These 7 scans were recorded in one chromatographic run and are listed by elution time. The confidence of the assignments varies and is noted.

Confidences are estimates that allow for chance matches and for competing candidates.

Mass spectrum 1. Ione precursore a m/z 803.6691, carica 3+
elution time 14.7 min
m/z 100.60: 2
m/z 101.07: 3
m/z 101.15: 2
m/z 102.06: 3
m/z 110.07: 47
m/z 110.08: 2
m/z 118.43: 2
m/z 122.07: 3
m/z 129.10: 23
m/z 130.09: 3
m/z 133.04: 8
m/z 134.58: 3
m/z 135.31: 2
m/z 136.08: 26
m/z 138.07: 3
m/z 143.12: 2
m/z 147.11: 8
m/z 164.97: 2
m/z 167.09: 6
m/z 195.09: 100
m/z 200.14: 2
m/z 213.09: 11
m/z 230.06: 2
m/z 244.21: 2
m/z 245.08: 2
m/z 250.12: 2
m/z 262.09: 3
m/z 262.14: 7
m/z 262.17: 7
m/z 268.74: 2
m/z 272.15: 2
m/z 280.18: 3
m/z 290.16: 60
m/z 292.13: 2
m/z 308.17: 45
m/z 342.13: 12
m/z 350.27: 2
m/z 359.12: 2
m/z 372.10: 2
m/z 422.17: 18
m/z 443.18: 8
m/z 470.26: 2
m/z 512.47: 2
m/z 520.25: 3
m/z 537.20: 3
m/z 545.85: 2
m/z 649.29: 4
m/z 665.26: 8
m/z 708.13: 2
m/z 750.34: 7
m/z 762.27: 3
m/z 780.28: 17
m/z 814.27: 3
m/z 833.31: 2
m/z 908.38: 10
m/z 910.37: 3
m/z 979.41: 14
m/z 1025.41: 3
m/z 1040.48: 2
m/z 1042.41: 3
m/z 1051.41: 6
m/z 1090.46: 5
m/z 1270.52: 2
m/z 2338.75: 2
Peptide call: HGIPDETC(cam)NNYQAKDQDC(cam)DK with an M+1 precursor (leaning, 80%) / HGIPDETC(cam)N(deam)NYQAKDQDC(cam)DK (doubtful, 15%)
Protein match: Cathepsin Z (Ctsz, Q9WUU7)
Marked peaks, taking the likeliest candidate: b2 at 195.09 | b3-H2O at 290.16 | H immonium at 110.07 | b3 at 308.17 | Y immonium at 136.08 | y1-H2O at 129.10 | y3 at 422.17 | y6 at 780.28 | y8 at 979.41 | int PDE at 342.13 | int PD at 213.09 | y7 at 908.38 | y1 at 147.11 | C(cam) immonium at 133.04 | y5 at 665.26 | int PDET at 443.18 | y2 at 262.14 | b7 at 750.34 | a2 at 167.09 | y9-NH3 at 1090.46 | b6 at 649.29 | b8 at 910.37 | b5 at 520.25 | int TC(cam) at 262.09 | y4 at 537.20 | a3 at 280.18 | y17-NH3++ at 1042.41 | E immonium at 102.06 | y1-NH3 at 130.09 | Q immonium at 101.07 | y6-H2O at 762.27 | int DQD at 359.12 | int AK at 200.14 | int YQ at 292.13 | int DE at 245.08

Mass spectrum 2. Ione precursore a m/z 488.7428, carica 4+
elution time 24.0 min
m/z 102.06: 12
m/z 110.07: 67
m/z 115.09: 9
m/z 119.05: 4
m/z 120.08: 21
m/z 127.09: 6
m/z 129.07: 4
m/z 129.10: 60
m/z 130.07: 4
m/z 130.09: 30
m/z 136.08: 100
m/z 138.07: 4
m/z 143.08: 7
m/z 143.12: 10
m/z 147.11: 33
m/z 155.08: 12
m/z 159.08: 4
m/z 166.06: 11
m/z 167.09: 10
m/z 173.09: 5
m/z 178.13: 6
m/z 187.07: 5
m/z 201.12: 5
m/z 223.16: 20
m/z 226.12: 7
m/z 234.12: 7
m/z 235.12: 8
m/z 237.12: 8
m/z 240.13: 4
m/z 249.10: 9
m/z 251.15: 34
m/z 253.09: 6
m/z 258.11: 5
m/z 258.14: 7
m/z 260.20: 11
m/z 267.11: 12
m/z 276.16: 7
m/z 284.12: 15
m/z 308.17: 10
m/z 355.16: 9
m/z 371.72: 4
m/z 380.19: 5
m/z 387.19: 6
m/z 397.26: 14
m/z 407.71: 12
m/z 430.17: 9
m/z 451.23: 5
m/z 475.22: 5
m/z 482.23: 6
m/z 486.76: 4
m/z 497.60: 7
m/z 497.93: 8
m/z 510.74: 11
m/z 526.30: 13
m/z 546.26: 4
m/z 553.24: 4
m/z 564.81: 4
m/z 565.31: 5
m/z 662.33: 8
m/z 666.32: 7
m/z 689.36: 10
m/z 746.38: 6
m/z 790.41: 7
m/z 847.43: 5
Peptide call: LHDK(cam)DPGEAAATYEHIK (doubtful, 30%) / LHD(cam)KDPGEAAATYEHIK (doubtful, 15%) / LHDKD(cam)PGEAAATYEHIK (doubtful, 15%) / (cam)-LHDKDPGEAAATYEHIK (doubtful, 5%) / something else (doubtful, 35%)
Marked peaks, taking the likeliest candidate: Y immonium at 136.08 | H immonium at 110.07 | y1-H2O at 129.10 | b2 at 251.15 | y1 at 147.11 | y1-NH3 at 130.09 | a2 at 223.16 | int PGE at 284.12 | y3 at 397.26 | y4 at 526.30 | int PG at 155.08 | E immonium at 102.06 | int EH at 267.11 | b9++ at 510.74 | y2 at 260.20 | y5 at 689.36 | int EH-H2O at 249.10 | int AA-CO at 115.09 | int YEH at 430.17 | int PGEA at 355.16 | b5 at 666.32 | int AA at 143.08 | y6 at 790.41 | int HD at 253.09 | int PG-CO at 127.09 | int GE at 187.07 | int GEA at 258.11 | b8++ at 475.22 | int AT at 173.09 | int EHI at 380.19 | int HDK(cam)D at 553.24 | b10++ at 546.26 | int GE-CO at 159.08

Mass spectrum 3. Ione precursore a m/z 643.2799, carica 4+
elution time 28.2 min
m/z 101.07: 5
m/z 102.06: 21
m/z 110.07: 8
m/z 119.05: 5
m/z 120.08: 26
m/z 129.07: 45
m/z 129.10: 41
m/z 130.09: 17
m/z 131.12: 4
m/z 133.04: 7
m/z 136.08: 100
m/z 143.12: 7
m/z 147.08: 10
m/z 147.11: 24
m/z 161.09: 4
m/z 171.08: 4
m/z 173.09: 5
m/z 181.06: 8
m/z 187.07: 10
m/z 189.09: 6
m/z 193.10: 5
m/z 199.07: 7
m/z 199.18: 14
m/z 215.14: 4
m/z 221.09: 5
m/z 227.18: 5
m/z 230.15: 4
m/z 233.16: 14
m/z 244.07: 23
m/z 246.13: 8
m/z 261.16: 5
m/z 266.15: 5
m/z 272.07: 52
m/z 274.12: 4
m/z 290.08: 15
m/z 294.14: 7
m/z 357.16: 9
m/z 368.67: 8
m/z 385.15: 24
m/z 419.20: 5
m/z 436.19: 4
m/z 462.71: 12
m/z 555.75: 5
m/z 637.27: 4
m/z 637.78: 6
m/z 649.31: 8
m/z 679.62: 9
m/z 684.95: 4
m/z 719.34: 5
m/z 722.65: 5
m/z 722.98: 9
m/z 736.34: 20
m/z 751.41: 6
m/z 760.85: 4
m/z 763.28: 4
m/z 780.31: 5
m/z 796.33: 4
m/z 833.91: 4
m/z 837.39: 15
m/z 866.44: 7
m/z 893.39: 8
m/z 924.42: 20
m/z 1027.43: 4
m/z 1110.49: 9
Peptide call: EC(cam)LLQC(cam)RDGYYGESTSGRC(cam)EK with an M+2 precursor (confident, 98%)
Theoretical neutral mass: 2567.0839 Da
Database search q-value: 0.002
Protein match: Proprotein convertase subtilisin/kexin type 5 (Pcsk5, Q04592)
Order not shown by the fragments: E1-C2, Q5-Y10, G12-E13, G17-R18, C19-E20
Marked peaks: Y immonium at 136.08 | b2-H2O at 272.07 | y1-H2O at 129.10 | y1 at 147.11 | b3-H2O at 385.15 | a1 at 102.06 | y8 at 924.42 | y6 at 736.34 | y1-NH3 at 130.09 | b2 at 290.08 | y7 at 837.39 | int LL-CO at 199.18 | y8++ at 462.71 | int GE at 187.07 | y18+++ M+1 at 722.98 | y10 at 1110.49 | int C(cam)L-CO at 246.13 | y5 at 649.31 | y6++ at 368.67 | C(cam) immonium at 133.04 | int ST at 189.09 | y11++ M+1 at 637.78 | int GY at 221.09 | y10++ at 555.75 | Q immonium at 101.07 | y7++ at 419.20 | int GY-CO at 193.10 | y18+++ at 722.65 | int LL at 227.18 | y14-NH3++ at 796.33 | y17+++ at 684.95 | int ST-CO at 161.09 | y3 at 436.19 | y11++ at 637.27 | int ST-H2O at 171.08 | int C(cam)L at 274.12

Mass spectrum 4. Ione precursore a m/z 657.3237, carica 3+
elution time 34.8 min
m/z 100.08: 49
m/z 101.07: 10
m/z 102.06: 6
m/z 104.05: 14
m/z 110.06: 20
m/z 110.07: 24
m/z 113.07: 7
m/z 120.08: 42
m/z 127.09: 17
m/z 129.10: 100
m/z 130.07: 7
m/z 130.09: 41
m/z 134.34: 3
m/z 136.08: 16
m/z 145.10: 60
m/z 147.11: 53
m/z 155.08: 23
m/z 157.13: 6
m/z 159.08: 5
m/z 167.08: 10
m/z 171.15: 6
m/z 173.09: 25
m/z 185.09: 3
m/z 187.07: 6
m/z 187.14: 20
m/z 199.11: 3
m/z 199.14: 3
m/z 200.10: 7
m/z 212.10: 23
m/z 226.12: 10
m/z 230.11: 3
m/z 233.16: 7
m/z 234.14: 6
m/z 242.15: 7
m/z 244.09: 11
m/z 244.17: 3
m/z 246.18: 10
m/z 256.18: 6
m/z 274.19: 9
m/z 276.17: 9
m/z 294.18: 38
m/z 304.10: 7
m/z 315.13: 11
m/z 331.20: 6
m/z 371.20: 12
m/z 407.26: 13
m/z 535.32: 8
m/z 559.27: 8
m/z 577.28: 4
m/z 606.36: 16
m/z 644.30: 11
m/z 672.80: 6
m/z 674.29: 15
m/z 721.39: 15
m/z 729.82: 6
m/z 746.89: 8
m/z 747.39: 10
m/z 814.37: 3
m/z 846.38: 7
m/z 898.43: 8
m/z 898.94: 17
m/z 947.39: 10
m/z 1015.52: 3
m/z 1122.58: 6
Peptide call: ATGMDVRN(deam)GTDKDAGALFK with an M+2 precursor (fairly confident, 90%)
Theoretical neutral mass: 1966.9418 Da
Protein match: Caspase-7 (Casp7, P97864)
Order not shown by the fragments: A1-T2, M4-D5, V6-N8, G9-K12, G15-A16
Marked peaks: y1-H2O at 129.10 | a2 at 145.10 | y1 at 147.11 | F immonium at 120.08 | y1-NH3 at 130.09 | y2 at 294.18 | b2 at 173.09 | b3-H2O at 212.10 | b2-H2O at 155.08 | y17++ M+1 at 898.94 | y6 at 606.36 | y7 at 721.39 | M immonium at 104.05 | y3 at 407.26 | int DVR at 371.20 | int DAGA at 315.13 | int DAG at 244.09 | y14++ M+1 at 747.39 | y2-H2O at 276.17 | y14++ at 746.89 | y5 at 535.32 | y17++ at 898.43 | int GAL at 242.15 | int GMD at 304.10 | int AGA at 200.10 | b8 at 846.38 | b13-H2O++ at 672.80 | int VR at 256.18 | int DA at 187.07 | y11 at 1122.58 | int TG at 159.08 | b3 at 230.11

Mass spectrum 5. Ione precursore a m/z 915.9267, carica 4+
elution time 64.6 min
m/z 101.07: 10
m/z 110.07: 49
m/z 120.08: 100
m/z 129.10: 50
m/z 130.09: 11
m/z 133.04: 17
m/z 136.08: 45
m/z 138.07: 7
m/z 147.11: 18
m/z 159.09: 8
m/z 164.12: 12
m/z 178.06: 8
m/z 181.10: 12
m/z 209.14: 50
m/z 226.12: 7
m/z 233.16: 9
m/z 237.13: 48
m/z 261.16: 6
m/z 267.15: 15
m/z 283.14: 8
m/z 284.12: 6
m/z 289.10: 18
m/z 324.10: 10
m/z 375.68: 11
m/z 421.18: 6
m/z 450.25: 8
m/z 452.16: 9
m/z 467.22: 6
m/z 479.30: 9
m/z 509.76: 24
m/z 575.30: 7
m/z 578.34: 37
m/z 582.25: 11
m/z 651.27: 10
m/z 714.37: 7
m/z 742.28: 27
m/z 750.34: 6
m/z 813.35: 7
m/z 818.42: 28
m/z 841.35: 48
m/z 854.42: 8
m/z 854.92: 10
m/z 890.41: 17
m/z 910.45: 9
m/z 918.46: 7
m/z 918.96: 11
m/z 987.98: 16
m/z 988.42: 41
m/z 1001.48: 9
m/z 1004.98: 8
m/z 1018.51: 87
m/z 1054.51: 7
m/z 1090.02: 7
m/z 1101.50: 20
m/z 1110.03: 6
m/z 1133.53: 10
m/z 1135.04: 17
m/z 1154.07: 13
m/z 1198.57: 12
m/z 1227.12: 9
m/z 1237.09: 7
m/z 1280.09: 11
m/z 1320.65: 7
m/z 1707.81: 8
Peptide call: HVTEDC(cam)VFIYC(cam)QVGDKPYWKDPNNDFRQK with an M+2 precursor (tentative, 50%) / HVTEDC(cam)VFIYC(cam)Q(deam)VGDKPYWKDPNNDFRQK with an M+1 precursor (tentative, 40%)
Protein match: Thioredoxin domain-containing protein 17 (Txndc17, Q9CQM5)
Marked peaks, taking the likeliest candidate: F immonium at 120.08 | y8 at 1018.51 | a2 at 209.14 | y1-H2O at 129.10 | H immonium at 110.07 | b7 at 841.35 | b2 at 237.13 | Y immonium at 136.08 | b8 at 988.42 | y4 at 578.34 | b6 at 742.28 | y8++ at 509.76 | b9 at 1101.50 | y1 at 147.11 | int C(cam)Q at 289.10 | C(cam) immonium at 133.04 | b5 at 582.25 | y1-NH3 at 130.09 | y14++ M+1 at 918.96 | Q immonium at 101.07 | y13++ M+1 at 854.92 | y9 at 1133.53 | int YC(cam) at 324.10 | int FI-CO at 233.16 | y8-NH3 at 1001.48 | int YC(cam)Q at 452.16 | W immonium at 159.09 | y13 at 1707.81 | y13++ at 854.42 | a7 at 813.35 | int KPYW at 575.30 | y14++ at 918.46 | int FI at 261.16 | b7++ at 421.18 | b4 at 467.22

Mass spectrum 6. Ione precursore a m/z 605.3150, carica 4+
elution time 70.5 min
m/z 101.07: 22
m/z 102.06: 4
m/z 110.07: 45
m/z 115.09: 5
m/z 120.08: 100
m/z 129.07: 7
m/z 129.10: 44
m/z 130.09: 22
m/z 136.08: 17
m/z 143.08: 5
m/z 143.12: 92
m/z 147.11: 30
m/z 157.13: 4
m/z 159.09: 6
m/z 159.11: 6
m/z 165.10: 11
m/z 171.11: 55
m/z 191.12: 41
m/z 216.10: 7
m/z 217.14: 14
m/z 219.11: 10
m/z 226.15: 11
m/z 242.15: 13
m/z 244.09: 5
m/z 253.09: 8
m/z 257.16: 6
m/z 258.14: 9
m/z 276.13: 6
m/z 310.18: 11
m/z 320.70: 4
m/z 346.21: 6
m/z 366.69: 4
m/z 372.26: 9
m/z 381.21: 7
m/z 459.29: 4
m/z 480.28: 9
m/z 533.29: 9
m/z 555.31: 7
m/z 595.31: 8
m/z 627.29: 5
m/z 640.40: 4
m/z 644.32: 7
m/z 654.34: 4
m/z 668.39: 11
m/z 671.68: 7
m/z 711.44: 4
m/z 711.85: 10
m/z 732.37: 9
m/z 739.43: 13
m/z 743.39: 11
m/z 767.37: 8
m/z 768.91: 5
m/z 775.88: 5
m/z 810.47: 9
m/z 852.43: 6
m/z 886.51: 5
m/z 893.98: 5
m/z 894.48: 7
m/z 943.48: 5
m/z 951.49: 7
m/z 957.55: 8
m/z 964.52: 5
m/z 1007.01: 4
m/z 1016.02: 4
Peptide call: AVAFQN(deam)SQTRIIENLHDVAYK (leaning, 75%) / AVAFQNSQTRIIEN(deam)LHDVAYK (doubtful, 15%)
Protein match: Cytochrome b-c1 complex subunit 2, mitochondrial (Uqcrc2, Q9DB77)
Marked peaks, taking the likeliest candidate: F immonium at 120.08 | a2 at 143.12 | b2 at 171.11 | H immonium at 110.07 | y1-H2O at 129.10 | int AF-CO at 191.12 | y1 at 147.11 | Q immonium at 101.07 | y1-NH3 at 130.09 | Y immonium at 136.08 | b3 at 242.15 | y2 at 310.18 | int AF at 219.11 | y4 at 480.28 | y6 at 732.37 | y5 at 595.31 | int HD at 253.09 | y3 at 381.21 | y16++ at 951.49 | y15++ M+1 at 894.48 | int SQ at 216.10 | int FQ at 276.13 | y15++ at 893.98 | int QN(deam) at 244.09 | y17-NH3++ at 1007.01 | y6++ at 366.69 | E immonium at 102.06

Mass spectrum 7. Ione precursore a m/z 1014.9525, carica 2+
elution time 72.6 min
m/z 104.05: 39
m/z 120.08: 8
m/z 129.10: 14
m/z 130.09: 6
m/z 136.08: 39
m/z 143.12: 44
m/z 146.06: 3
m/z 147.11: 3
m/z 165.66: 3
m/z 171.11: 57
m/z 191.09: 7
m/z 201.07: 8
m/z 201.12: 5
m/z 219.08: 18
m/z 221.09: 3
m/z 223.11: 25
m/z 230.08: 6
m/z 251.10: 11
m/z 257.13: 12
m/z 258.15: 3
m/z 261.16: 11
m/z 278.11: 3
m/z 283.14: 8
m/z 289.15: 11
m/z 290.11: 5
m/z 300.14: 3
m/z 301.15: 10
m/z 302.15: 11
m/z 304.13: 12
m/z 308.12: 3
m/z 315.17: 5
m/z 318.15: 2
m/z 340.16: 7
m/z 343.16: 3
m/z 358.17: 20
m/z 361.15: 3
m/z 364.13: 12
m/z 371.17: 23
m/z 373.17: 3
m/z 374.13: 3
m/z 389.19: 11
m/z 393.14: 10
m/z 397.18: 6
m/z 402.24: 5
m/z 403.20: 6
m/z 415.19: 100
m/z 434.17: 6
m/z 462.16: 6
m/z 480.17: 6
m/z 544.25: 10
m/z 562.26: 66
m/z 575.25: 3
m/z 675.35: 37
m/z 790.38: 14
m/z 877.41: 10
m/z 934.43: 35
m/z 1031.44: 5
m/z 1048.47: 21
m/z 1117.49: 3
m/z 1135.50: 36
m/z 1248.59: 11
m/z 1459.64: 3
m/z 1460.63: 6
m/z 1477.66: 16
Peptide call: AVMSYGGDLSNGSDLFGGN(-nh3)GK (leaning, 75%) / something else (doubtful, 25%)
Marked peaks: y5 at 415.19 | y6 at 562.26 | b2 at 171.11 | a2 at 143.12 | Y immonium at 136.08 | M immonium at 104.05 | y7 at 675.35 | y12 at 1135.50 | y10 at 934.43 | int SY-CO at 223.11 | b4-H2O at 371.17 | y11 at 1048.47 | y4 at 358.17 | int MS at 219.08 | y16 at 1477.66 | y8 at 790.38 | y1-H2O at 129.10 | int SY at 251.10 | b3 at 302.15 | b4 at 389.19 | int LF at 261.16 | y13 at 1248.59 | y3 at 301.15 | y9 at 877.41 | int YGGD at 393.14 | y3-H2O at 283.14 | int MS-H2O at 201.07 | F immonium at 120.08 | int MS-CO at 191.09 | y4-H2O at 340.16 | y16-NH3 at 1460.63 | int GGD at 230.08 | y1-NH3 at 130.09 | int LSN at 315.17 | int SYG-H2O at 290.11 | int LS at 201.12 | y11-NH3 at 1031.44 | int YGG at 278.11 | int GDLS at 373.17 | y1 at 147.11 | int GGDL at 343.16 | y16-H2O at 1459.64 | y12-H2O at 1117.49 | int SYG at 308.12 | int VMS-H2O at 300.14 | int NGSD at 374.13 | int YG at 221.09 | int VMS at 318.15

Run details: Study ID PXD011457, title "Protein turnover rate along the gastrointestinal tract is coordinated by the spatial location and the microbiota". The sample was obtained from Mus musculus. Conditions of this sample: fraction: SAX fraction pH 3. Proteins were cut into peptides with trypsin. Frag. method: HCD.